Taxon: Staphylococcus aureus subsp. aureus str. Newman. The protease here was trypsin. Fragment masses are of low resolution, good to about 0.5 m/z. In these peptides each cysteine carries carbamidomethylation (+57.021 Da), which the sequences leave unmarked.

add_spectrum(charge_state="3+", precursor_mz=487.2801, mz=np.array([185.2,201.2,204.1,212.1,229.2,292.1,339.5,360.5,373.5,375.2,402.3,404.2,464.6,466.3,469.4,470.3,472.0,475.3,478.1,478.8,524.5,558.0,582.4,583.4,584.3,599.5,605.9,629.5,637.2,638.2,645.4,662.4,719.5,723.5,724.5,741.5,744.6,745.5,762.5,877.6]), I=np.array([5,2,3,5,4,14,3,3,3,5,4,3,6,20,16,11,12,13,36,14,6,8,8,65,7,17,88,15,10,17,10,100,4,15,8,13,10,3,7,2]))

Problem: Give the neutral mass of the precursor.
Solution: Take the m/z, subtract 1.00728, multiply what remains by 3, and you get 1458.818 Da.

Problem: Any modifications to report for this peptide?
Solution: Yes, as follows: a heavy SILAC label on K1, a heavy SILAC label on K7 and a heavy SILAC label on R11.

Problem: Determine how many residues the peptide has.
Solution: 11 residues.

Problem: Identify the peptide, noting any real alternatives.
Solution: K(+8.01)IYTNLK(+8.01)PWDR(+10.01)
Certainty: 99%

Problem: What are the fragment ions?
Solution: 662.4 is y10++; 605.9 is y9++; 583.4 is y4+; 638.2 is b10++; 723.5 is b6-H2O+; 629.5 is b10-H2O++; 292.1 is y4++; 741.5 is b6+; 724.5 is b6-H2O+ isotope; 584.3 is y4+ isotope; 524.5 is y8++; 185.2 is y1+; 719.5 is y5+; 360.5 is y5++; 877.6 is b7+

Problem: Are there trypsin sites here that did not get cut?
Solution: No, none.